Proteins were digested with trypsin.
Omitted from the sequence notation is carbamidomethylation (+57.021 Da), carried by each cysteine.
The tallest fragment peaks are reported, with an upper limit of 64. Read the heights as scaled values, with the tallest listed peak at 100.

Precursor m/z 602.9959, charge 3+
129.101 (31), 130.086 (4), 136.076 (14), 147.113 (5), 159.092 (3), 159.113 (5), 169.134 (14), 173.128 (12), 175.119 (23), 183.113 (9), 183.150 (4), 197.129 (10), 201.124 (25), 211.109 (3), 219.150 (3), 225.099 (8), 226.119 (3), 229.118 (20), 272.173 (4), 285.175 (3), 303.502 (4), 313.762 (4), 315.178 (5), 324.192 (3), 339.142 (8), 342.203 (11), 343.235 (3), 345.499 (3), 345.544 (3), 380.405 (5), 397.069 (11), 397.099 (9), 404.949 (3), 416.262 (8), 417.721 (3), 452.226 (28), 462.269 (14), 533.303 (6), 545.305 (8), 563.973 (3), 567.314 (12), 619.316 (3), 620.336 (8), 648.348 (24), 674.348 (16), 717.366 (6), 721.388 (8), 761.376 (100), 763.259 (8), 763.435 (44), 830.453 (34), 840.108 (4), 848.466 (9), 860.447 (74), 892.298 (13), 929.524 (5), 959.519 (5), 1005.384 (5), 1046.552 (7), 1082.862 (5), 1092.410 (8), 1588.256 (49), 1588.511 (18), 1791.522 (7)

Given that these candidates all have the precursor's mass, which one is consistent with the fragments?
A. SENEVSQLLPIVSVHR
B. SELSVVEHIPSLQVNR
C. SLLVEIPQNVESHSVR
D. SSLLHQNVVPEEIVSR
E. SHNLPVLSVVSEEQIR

Option: E; peptide: SHNLPVLSVVSEEQIR. Matches among the b and y ions: 1 for A, 1 for B, 2 for C, 1 for D and 14 for E.

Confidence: very strong, 99%
Labelled peaks:
* 761.376 = y6
* 860.447 = y7
* 830.453 = b8-H2O
* 452.226 = b4
* 201.124 = internal LS
* 648.348 = b6
* 175.119 = y1
* 674.348 = y5
* 169.134 = internal PV-CO
* 567.314 = b11²⁺
* 173.128 = internal LS-CO
* 197.129 = internal PV
* 183.113 = internal LS-H2O
* 848.466 = b8
* 545.305 = y4
* 339.142 = b3
* 225.099 = b2
* 416.262 = y3
* 1046.552 = y9
* 959.519 = y8
* 929.524 = b9-H2O
Probably mixed in: KLTPEFIFHCQSPVTSASLSR/4 at m/z 602.06, with b3 343.235, y4 462.269, y5 533.303, y6 620.336, y7 721.388